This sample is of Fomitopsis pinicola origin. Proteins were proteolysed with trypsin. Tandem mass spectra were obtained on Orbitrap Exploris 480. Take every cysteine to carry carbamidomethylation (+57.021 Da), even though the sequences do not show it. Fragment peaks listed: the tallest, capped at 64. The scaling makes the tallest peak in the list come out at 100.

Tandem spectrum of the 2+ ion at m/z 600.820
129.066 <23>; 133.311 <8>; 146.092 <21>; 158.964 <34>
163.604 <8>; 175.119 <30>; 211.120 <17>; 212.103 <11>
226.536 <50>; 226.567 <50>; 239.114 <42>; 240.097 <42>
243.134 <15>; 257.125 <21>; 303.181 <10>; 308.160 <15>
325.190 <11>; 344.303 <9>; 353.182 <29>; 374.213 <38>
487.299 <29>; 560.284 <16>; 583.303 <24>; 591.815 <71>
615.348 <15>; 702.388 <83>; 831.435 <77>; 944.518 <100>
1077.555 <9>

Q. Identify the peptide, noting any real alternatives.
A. QQLESQIAQR, probability 0.99

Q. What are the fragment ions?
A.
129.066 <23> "unassigned"; 133.311 <8> "unassigned"; 146.092 <21> "unassigned"; 158.964 <34> "unassigned"
163.604 <8> "unassigned"; 175.119 <30> "y1+"; 211.120 <17> "unassigned"; 212.103 <11> "unassigned"
226.536 <50> "unassigned"; 226.567 <50> "unassigned"; 239.114 <42> "b2-H2O+"; 240.097 <42> "b2-NH3+"
243.134 <15> "internal LE"; 257.125 <21> "b2+"; 303.181 <10> "y2+"; 308.160 <15> "unassigned"
325.190 <11> "unassigned"; 344.303 <9> "unassigned"; 353.182 <29> "b3-NH3+"; 374.213 <38> "y3+"
487.299 <29> "y4+"; 560.284 <16> "unassigned"; 583.303 <24> "unassigned"; 591.815 <71> "prec-H2O++"
615.348 <15> "unassigned"; 702.388 <83> "y6+"; 831.435 <77> "y7+"; 944.518 <100> "y8+"
1077.555 <9> "unassigned"

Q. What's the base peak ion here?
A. It is y8+ at m/z 944.518: the last 8 residues (LESQIAQR), charge 1+.

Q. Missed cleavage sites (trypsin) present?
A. No missed cleavages.

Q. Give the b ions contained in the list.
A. b2.

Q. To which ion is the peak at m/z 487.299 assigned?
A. You are looking at y4+ at m/z 487.299, which corresponds to the last 4 residues (IAQR), charge 1+.